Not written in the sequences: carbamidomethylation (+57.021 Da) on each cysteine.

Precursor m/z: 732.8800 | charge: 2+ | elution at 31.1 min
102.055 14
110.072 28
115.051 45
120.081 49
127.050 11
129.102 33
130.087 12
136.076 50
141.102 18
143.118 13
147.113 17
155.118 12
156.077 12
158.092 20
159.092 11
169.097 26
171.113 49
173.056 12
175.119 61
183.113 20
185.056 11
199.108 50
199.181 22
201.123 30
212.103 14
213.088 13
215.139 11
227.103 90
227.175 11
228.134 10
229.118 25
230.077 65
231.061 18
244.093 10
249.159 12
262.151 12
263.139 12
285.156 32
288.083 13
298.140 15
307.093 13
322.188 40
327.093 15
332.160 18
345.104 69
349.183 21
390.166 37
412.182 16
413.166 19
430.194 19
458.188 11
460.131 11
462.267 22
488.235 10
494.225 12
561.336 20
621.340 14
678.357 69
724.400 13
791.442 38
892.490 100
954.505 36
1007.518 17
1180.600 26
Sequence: IGNPEYIGGIEFR
Chance of being right: 99%
Modifications: none
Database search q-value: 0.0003
Stretches of unproven order: I1-G2, P4-E5, G9-E11
Labelled peaks:
Imm-E	102.055
Imm-F	120.081
Imm-Y	136.076
a2+	143.118
y1-NH3+	158.092
b2+	171.113
y1+	175.119
internal IGG	228.134
b3+	285.156
y2+	322.188
internal PEY	390.166
b5-NH3+	494.225
y5+	621.340
y6+	678.357
y7+	791.442
y8+	954.505
y10+	1180.600
Apparently also in the isolation window: GGDDLDPAYVLSSR/2 at m/z 732.85, with b2+ 115.051, b3+ 230.077, y2+ 262.151, b4+ 345.104, y3+ 349.183, b5+ 458.188, y4+ 462.267, y5+ 561.336, y6+ 724.400, y8+ 892.490, y9+ 1007.518

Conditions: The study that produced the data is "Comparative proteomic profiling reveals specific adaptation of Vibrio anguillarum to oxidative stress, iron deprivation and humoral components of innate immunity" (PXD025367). Organism of origin: Vibrio anguillarum. Cleaved with trypsin. The fragmentation method was HCD, and the measurements were made on Q Exactive.